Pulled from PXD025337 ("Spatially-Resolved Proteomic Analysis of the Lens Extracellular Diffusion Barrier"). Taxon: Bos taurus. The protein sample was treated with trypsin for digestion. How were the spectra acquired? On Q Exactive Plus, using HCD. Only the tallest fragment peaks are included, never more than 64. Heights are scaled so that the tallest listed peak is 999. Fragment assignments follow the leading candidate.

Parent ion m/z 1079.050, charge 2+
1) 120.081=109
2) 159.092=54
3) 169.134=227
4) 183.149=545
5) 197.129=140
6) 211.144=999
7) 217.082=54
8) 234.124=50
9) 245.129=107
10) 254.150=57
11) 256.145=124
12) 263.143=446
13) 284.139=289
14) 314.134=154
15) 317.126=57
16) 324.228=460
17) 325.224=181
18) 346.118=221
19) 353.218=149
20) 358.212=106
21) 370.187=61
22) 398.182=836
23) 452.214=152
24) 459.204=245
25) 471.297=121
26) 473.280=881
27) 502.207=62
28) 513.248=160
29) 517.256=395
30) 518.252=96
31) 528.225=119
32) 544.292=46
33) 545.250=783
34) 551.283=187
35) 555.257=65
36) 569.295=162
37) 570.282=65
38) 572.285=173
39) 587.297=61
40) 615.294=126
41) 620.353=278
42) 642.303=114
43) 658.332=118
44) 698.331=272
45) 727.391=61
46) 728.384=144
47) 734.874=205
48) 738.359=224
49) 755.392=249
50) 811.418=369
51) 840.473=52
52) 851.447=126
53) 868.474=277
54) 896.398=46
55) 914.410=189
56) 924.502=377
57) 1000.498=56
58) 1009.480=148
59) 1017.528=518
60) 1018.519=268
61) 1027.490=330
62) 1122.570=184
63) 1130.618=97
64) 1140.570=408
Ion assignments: y4 (473.28), internal PWN (398.18), internal PWNF (545.25), y8 (1017.53), internal IIP (324.23), y2 (263.14), b11 (1140.57), b10 (1027.49), y5 (620.35), internal PWNFPL (755.39), internal C(cam)GQI (459.20), internal C(cam)GQ (346.12), b9 (914.41), b6-H2O (551.28), b11-H2O (1122.57), b6 (569.30), internal PVGVC(cam) (513.25), b3 (314.13), b5-H2O (452.21), internal PVGV (353.22), b10-H2O (1009.48), internal FPLL (471.30), internal PWNFP (642.30), F immonium (120.08), internal FPL (358.21), y9 (1130.62), internal PVG (254.15), y8-NH3 (1000.50), W immonium (159.09), b2 (217.08), b9-H2O (896.40)
Candidates, best first:
1) SEPVGVC(cam)GQIIPWNFPLLM: 0.99
Modified residues: carbamidomethylation on C7 | Monoisotopic mass: 2156.0799 Da | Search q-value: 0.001 | Source protein: Aldehyde dehydrogenase 1A1 (ALDH1A1, P48644) | Organism: Bos taurus | Neutral mass: 2156.085 Da | Termini: one end was not made by the enzyme | Residues the ladder does not order: S1-E2, V4-V6, C7-Q9, P12-N14, P16-L17, L18-M19